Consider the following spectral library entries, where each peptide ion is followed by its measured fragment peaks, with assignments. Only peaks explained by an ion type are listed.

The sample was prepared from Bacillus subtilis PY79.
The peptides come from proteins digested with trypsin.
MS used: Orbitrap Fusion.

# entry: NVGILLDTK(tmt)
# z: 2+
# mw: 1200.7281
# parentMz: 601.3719
Product m/z	intensity	ion
143.118	0.09	int GI-CO
171.113	0.08	int GI
186.124	0.48	a(2)
197.093	0.09	b(2)-NH3
214.119	0.82	b(2)
230.171	1.00	cleaved tag
254.114	0.09	b(3)-NH3
271.141	0.51	b(3)
284.198	0.07	int GIL
367.200	0.07	b(4)-NH3
376.277	0.88	y(1)
384.226	0.10	b(4)
477.325	0.88	y(2)
574.342	0.07	y(3)-H2O
592.353	0.67	y(3)
705.437	0.63	y(4)
818.521	0.62	y(5)
931.606	0.05	y(6)
988.627	0.26	y(7)
Conf.: secure

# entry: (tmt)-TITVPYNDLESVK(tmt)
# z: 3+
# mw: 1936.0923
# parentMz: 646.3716
Product m/z	intensity	ion
136.076	0.24	Y immonium
201.124	0.09	int TV
229.119	0.05	int DL
230.078	0.05	int ND
230.171	0.74	cleaved tag
233.129	0.14	int PY-CO
261.124	0.11	int PY
331.219	0.11	b(1)
375.168	0.10	int PYN
376.277	1.00	y(1)
444.304	0.16	b(2)
475.346	0.21	y(2)
490.195	0.31	int PYND
527.341	0.22	b(3)-H2O
545.352	0.68	b(3)
562.378	0.47	y(3)
616.426	0.17	a(4)
626.410	0.25	b(4)-H2O
644.421	0.85	b(4)
673.411	0.12	y(4)-H2O
691.422	0.37	y(4)
723.463	0.19	b(5)-H2O
804.505	0.09	y(5)
904.536	0.08	b(6)
1033.574	0.05	y(7)
1133.606	0.21	b(8)
Conf.: secure